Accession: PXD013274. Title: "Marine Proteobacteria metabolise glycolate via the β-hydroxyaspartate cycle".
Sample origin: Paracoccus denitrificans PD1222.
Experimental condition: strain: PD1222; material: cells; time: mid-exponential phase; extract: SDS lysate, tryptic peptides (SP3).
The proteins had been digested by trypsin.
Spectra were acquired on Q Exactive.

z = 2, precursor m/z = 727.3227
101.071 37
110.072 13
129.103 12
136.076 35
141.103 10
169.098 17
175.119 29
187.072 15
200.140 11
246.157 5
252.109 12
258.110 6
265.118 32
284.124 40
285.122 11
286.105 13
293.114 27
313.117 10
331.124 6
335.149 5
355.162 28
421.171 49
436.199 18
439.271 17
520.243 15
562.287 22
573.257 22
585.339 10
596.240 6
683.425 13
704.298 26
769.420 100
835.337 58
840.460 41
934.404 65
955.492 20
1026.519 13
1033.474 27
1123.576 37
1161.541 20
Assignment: YEQVVMMHTC[+57.0215]R
Confidence in the match: 99%
Could also be: none
Theoretical neutral mass: 1452.6312 Da | Mass error: -0.3 ppm | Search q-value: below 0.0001 | Taxon: Paracoccus denitrificans
Ions assigned: Imm-Q = 101.071; Imm-H = 110.072; Imm-Y = 136.076; y1 = 175.119; int. EQ = 258.110; a2 = 265.118; b2 = 293.114; y2 = 335.149; b3 = 421.171; y3 = 436.199; b4 = 520.243; y4 = 573.257; y5 = 704.298; y6 = 835.337; y7 = 934.404; y8 = 1033.474; y9 = 1161.541